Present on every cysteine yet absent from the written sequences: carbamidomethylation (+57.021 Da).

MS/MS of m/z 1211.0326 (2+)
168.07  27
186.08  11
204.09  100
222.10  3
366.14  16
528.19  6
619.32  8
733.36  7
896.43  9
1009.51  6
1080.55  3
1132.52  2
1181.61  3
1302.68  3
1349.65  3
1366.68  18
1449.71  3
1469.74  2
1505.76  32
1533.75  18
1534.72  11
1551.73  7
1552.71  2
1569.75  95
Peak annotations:
| m/z | ion |
|---|---|
| 619.32 | y5 |
| 733.36 | y6 +N |
| 896.43 | y7 +Y |
| 1009.51 | y8 +L |
| 1080.55 | y9 +A |
| 1181.61 | y10 +T |
| 168.07 | HexNAc-2H2O oxonium |
| 186.08 | HexNAc-H2O oxonium |
| 204.09 | HexNAc oxonium |
| 366.14 | HexHexNAc oxonium |
| 528.19 | Hex2HexNAc oxonium |
| 1366.68 | Y0 |
| 1569.75 | Y1 |
Suggested sequence: N(+1054.37)ATALYNPM(+15.99)TVR
Assignment confidence: 90%
Modified residues: an N-glycan of composition HexNAc2Hex4 on N1 and oxidation on M9; Formula: C98H161N19O49S; Theoretical neutral mass: 2420.0411 Da; Precursor mass error: +3.9 ppm; Bonds covered: 6 of 11; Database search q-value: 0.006

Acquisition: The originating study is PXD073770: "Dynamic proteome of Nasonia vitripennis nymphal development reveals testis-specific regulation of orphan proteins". The sample originates from Nasonia vitripennis. Digestion was done with trypsin. Instrument | Q Exactive HF.